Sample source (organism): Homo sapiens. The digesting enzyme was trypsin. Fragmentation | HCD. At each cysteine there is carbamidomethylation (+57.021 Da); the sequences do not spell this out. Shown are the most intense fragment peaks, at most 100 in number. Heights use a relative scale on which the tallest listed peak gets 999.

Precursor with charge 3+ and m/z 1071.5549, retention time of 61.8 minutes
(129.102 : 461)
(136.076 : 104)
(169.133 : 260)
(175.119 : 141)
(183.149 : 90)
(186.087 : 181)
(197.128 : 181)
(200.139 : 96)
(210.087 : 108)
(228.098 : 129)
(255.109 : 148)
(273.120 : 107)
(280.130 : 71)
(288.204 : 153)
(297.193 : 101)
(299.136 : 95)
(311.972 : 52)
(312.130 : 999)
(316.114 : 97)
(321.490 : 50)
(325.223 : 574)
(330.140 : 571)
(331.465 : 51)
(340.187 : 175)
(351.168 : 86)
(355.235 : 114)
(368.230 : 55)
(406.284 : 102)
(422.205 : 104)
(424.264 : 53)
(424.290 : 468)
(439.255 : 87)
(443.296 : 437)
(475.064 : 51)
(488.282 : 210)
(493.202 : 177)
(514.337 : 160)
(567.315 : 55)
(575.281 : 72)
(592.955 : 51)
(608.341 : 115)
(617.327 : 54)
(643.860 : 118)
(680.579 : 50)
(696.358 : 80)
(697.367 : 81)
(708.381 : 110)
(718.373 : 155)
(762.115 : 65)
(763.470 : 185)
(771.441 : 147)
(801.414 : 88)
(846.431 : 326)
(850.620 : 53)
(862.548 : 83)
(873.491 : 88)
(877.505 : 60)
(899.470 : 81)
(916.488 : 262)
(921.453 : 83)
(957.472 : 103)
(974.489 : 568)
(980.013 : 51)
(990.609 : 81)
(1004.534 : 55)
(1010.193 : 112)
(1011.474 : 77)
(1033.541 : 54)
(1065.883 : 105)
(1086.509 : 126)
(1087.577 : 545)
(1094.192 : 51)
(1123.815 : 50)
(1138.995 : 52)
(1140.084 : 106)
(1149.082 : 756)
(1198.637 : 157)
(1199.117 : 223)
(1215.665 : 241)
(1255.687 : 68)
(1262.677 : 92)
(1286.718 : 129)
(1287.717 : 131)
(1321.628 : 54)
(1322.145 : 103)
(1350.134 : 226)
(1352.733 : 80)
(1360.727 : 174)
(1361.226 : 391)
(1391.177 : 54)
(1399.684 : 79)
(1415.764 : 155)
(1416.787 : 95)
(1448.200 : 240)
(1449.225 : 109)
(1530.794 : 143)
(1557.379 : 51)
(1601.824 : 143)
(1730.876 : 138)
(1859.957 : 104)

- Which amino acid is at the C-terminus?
  Arginine, R.

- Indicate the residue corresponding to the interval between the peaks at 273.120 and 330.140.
  The gap equals 57.020 and corresponds to glycine (G), which has a residue mass of 57.021.

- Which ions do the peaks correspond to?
  175.119 y1 +R, 288.204 y2 +L, 488.282 y4 +AE, 617.327 y5 +E, 718.373 y6 +T, 846.431 y7 +Q, 974.489 y8 +Q, 1087.577 y9 +L, 1215.665 y10 +K, 608.341 y10++, 1286.718 y11 +A, 643.860 y11++, 1415.764 y12 +E, 708.381 y12++, 1530.794 y13 +D, 1601.824 y14 +A, 801.414 y14++, 1730.876 y15 +E, 1149.082 y20++, 1198.637 y21++ +V, 1262.677 y22++ +K, 1360.727 y24++ +PV, 1033.541 y28+++, 186.087 b2 +[+43.0058]-AA, 273.120 b3 +S, 330.140 b4 +G, 493.202 b5 +Y, 916.488 b9, 1255.687 b12 +PLE, 899.470 b17++, 957.472 y8-NH3, 921.453 y16-NH3++, 1140.084 y20-H2O++, 255.109 b3-H2O, 312.130 b4-H2O, 1065.883 prec-NH3+++, 169.133 internal PV-CO, 197.128 internal PV, 200.139 internal AK, 316.114 internal EAD, 325.223 internal PVK, 340.187 internal PLE, 424.290 internal PVKV, 439.255 internal VPLE, 567.315 internal PLEVQ, 696.358 internal PLEVQE, 136.076 Y immonium, 1287.717 y11 M+1, 1361.226 y24++ M+1

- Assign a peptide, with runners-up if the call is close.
  [+43.0058]-AASGYPVKVPLEVQEADEAKLQQTEAELR [firm]